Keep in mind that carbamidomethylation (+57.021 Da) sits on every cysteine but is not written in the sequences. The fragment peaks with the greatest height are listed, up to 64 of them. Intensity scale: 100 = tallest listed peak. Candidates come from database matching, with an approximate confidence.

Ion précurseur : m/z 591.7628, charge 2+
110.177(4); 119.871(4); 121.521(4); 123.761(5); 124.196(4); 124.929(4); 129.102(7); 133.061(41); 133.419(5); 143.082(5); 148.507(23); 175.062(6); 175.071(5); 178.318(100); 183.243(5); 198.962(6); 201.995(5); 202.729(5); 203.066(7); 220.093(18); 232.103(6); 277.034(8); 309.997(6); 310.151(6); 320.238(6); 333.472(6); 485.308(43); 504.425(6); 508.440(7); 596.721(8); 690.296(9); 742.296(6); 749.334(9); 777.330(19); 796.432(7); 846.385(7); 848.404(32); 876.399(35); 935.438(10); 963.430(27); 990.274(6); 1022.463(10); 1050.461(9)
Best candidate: SCRASQSVSSN
Probability correct: 99%
PTMs: only the fixed ones | Molecular formula: C43H75N17O20S | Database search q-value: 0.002 | Precursor neutral mass: 1181.511 Da | Specificity: one end was not made by the enzyme | Residues the ladder does not order: S1-Q6
Ion assignments: 133.061 -> y(1); 876.399 -> b(8); 848.404 -> a(8); 963.430 -> b(9); 777.330 -> b(7); 220.093 -> y(2); 935.438 -> a(9); 1022.463 -> a(10); 749.334 -> a(7); 690.296 -> b(6); 1050.461 -> b(10); 203.066 -> y(2)-NH3

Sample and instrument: The sample comes from Homo sapiens. Recorded for this sample: method: Orbitrap Fusion Lumos, chymotrypsin digest, EThcD. Proteolysis: chymotrypsin. Method used for fragmentation: HCD.